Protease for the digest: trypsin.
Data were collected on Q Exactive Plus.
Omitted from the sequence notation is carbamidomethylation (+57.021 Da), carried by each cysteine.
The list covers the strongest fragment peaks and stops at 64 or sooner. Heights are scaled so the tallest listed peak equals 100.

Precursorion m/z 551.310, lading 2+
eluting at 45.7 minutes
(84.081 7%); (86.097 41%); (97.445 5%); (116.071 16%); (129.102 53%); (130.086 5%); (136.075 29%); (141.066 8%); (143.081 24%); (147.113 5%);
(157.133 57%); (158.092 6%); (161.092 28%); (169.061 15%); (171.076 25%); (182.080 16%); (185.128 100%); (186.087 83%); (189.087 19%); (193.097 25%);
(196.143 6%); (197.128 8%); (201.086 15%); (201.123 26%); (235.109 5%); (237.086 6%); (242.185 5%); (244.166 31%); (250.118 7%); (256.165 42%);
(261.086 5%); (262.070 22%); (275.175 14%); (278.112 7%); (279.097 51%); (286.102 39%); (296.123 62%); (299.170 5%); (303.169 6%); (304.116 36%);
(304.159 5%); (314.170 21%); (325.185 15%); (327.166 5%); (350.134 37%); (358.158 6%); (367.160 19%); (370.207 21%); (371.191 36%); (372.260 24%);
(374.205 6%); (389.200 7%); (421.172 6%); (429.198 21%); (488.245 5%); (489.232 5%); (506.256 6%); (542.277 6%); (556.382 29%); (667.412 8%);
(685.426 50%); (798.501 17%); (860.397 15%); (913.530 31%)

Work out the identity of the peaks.
147.11 y1, 244.17 y2, 372.26 y3, 556.38 y5, 685.43 y6, 798.50 y7, 913.53 y8, 189.09 b2, 304.12 b3, 129.10 y1-18, 130.09 y1-17, 667.41 y6-18, 171.08 b2-18, 286.10 b3-18, 161.09 a2, 314.17 int IEA, 358.16 int DIE, 429.20 int DIEA, 84.08 immonium K-17, 86.10 immonium L/I

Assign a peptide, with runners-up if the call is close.
STDIEAIKPK, probability 99%

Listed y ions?
y1, y2, y3, y5, y6, y7 and y8.

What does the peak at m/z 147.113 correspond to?
The peak at m/z 147.113 comes from y1, that is, the last residue (K), charge 1+.